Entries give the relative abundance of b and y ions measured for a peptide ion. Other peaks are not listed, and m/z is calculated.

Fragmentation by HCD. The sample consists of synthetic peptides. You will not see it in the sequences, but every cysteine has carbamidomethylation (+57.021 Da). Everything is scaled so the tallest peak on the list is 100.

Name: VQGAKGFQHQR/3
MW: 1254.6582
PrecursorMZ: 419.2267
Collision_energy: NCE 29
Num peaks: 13
175.119 24 y1
228.134 16 b2
303.178 17 y2
386.696 17 y6(2+)
440.236 31 y3
450.744 38 y7(2+)
486.262 13 y8(2+)
514.773 100 y9(2+)
568.295 21 y4
578.802 17 y10(2+)
715.363 16 y5
772.385 84 y6
900.480 5 y7

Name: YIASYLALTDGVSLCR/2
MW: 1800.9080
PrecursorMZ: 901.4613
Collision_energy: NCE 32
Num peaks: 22
175.119 22 y1
277.155 64 b2
335.150 11 y2
348.192 28 b3
435.224 27 b4
448.234 8 y3
454.219 3 y8(2+)
535.266 35 y4
598.287 9 b5
634.334 7 y5
691.356 99 y6
711.371 6 b6
782.408 7 b7
806.383 38 y7
895.492 3 b8
907.430 81 y8
1020.514 71 y9
1091.551 100 y10
1204.635 60 y11
1367.699 22 y12
1454.731 19 y13
1525.768 33 y14

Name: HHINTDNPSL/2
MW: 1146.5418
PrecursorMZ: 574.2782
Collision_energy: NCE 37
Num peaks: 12
110.071 34 imm H
132.102 9 y1
219.134 16 y2
275.125 100 b2
316.187 38 y3
359.667 12 b6(2+)
388.209 26 b3
416.688 11 b7(2+)
502.252 13 b4
603.300 6 b5
718.327 31 b6
832.370 82 b7